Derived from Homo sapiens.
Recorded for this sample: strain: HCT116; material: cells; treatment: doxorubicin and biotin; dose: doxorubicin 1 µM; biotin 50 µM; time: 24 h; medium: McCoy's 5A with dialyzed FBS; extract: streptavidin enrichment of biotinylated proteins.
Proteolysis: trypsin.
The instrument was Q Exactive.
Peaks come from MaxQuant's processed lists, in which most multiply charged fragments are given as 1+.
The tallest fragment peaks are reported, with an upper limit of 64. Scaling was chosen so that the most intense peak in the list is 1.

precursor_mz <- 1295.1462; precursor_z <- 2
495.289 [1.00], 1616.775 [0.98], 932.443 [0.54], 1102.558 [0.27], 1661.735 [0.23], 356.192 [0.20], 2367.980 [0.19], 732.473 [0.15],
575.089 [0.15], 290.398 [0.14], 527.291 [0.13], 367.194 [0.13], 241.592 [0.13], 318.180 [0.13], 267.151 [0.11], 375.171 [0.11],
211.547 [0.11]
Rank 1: GFLQEGDLISAEVQAVFSDGAVSLH 60%
Precursor neutral mass: 2588.278 Da
Annotation: 1616.775 [y16], 932.443 [y9], 1102.558 [y11], 356.192 [y3], 318.180 [b3]